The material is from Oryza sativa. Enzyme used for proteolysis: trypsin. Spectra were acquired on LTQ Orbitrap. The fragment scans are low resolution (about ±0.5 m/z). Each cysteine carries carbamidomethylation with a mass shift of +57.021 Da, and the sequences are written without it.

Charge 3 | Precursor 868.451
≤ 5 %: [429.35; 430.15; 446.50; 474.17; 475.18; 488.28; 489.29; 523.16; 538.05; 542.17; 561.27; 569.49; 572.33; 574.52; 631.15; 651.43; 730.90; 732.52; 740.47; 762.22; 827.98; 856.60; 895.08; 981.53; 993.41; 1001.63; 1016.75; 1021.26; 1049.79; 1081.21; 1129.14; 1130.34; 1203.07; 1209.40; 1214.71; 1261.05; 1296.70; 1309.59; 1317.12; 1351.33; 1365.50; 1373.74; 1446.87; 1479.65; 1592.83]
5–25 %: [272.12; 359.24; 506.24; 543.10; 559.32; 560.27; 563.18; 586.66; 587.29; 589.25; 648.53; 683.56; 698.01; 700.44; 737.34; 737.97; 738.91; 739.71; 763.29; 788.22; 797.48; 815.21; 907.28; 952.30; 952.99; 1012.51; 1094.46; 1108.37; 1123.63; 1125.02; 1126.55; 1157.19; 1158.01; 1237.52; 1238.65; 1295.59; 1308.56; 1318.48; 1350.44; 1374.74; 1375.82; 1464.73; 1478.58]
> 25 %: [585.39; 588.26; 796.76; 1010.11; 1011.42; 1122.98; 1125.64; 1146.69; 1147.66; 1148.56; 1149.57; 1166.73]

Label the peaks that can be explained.
y2 (272.12), y3 (359.24), y4 (488.28), y5 (585.39), y6 (700.44), y9 (1011.42), y10 (1125.64), y10^2+ (563.18), y12 (1295.59), y12^2+ (648.53), y13^2+ (698.01), y20^2+ (1016.75), b5 (572.33), b10 (981.53), b13 (1308.56), b14^2+ (683.56), b16 (1592.83), b16^2+ (796.76), b19^2+ (952.99), b20^2+ (1010.11), b22^2+ (1122.98), b23^2+ (1166.73), b6-H2O (651.43), y9 isotope (1012.51), y10 isotope (1126.55), y12 isotope (1296.70), b13 isotope (1309.59)

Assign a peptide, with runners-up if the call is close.
- GSWIKPGAAIIDVGINPVDDPESPR (prob. 99%)

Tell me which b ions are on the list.
b5, b10, b13, b14, b16, b19, b20, b22 and b23.

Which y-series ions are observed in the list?
y2, y3, y4, y5, y6, y9, y10, y12, y13 and y20.

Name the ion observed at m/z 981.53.
Assignment for m/z 981.53: b10, i.e. the first 10 residues (GSWIKPGAAI), charge 1+.

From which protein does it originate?
Os02g0120900 protein (Os02g0120900, A0A0N7KEK9), residues 297 to 321 (shared; other genes: 1).